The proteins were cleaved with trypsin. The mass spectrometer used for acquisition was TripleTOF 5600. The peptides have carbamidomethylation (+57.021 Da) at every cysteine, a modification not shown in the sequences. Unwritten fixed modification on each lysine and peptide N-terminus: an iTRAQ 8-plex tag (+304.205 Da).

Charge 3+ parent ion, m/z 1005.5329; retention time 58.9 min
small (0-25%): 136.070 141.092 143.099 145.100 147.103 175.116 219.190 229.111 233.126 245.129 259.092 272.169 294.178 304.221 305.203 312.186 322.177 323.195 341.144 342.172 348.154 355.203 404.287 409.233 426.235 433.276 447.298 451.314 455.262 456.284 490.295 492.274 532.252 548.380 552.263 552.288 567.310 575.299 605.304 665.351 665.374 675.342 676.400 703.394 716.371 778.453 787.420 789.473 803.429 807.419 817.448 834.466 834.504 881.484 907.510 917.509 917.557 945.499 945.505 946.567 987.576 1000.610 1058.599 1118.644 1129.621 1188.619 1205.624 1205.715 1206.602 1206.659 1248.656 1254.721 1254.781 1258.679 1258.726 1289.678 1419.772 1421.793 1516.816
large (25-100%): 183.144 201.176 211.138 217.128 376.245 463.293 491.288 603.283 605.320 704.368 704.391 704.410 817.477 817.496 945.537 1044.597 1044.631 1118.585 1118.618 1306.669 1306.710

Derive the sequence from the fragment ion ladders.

Neutral precursor mass: 3013.577 Da, from m/z 1005.5329 at charge 3+.

With water plus a proton (19.018) as the starting point, the y ladder from the C-terminus reads:
y1 175.116: +156.098 = R
y ion 552.288: +377.172 = a gap of unknown composition
y ion 778.453: +226.165 = a gap consistent with L/I + L/I
y ion 1118.585: +340.132 = a gap of unknown composition
y ion 1205.624: +87.039 = S
y ion 1306.669: +101.045 = T
y ion 1419.772: +113.103 = L/I
y ion 1516.816: +97.044 = P
Remaining mass between the last y ion and MH+: 1497.77 = a gap of unknown composition

Stepping through the b ions from the N-terminus, beginning from a proton (1.007):
b1 376.245: +375.238 = A with the terminal +304.21
b2 433.276: +57.031 = G
b3 490.295: +57.019 = G
b4 605.320: +115.025 = D
b5 704.391: +99.071 = V
b6 817.477: +113.086 = L/I
b7 945.537: +128.060 = Q
b8 1044.597: +99.060 = V
b10 1254.721: +210.124 = perhaps L/I + P (order unknown)

b 1254.721 plus y 1516.816 differs from the neutral mass plus two protons by 244.05 = perhaps D + E (order unknown)

From these steps alone: AGGDVLQV{210.124}{244.05}PLTS{340.132}{226.165}{377.172}R. Any L could be I.

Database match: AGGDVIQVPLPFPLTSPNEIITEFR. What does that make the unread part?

210.124: PL, 210.137 by calculation
244.05: PF, 244.121 by calculation
340.132: PNE, 340.138 by calculation
226.165: II, 226.168 by calculation
377.172: TEF, 377.159 by calculation
The whole peptide comes to 3013.643 Da, against 3013.577 measured.

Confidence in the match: 99%
Assignments: 175.116 -> y1, 341.144 -> internal PNE, 376.245 -> b1, 433.276 -> b2, 490.295 -> b3, 552.288 -> y4, 605.320 -> b4, 665.351 -> y5, 676.400 -> a5, 704.391 -> b5, 778.453 -> y6, 817.477 -> b6, 945.537 -> b7, 1044.597 -> b8, 1118.585 -> y9, 1205.624 -> y10, 1254.721 -> b10, 1306.669 -> y11, 1419.772 -> y12, 1516.816 -> y13